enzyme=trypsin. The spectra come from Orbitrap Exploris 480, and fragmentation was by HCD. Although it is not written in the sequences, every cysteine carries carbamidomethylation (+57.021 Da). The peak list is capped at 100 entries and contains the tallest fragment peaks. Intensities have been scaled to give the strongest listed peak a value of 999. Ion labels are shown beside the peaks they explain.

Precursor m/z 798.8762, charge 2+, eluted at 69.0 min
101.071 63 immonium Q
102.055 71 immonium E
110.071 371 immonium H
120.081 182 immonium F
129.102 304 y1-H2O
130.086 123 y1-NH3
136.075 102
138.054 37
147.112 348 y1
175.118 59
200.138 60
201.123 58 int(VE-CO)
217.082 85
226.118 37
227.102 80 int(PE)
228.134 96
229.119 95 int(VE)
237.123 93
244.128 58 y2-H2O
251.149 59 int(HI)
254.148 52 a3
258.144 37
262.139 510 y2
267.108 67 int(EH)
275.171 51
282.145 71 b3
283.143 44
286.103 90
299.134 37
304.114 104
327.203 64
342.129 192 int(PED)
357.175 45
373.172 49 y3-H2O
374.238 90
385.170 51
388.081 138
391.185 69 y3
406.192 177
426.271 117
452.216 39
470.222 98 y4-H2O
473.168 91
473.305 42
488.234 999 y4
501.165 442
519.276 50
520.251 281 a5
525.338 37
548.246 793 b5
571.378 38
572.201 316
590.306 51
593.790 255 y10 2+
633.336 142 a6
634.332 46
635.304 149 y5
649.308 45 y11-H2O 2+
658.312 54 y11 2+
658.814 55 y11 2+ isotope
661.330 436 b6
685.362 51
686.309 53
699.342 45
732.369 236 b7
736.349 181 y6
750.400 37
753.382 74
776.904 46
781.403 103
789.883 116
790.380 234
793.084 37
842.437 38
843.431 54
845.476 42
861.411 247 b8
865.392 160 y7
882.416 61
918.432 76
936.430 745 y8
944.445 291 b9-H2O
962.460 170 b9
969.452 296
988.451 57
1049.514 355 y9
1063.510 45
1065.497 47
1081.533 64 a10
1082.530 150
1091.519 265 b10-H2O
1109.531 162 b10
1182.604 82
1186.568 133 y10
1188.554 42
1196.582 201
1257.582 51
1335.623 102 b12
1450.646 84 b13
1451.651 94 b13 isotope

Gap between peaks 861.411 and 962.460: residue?
The residue matching the gap of 101.049 is threonine (T), residue mass 101.048.

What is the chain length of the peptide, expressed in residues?
14 residues.

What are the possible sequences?
[Gln->pyro-Glu]-QAVEHIAETFPEDK
Confidence: 99%
Also possible: none close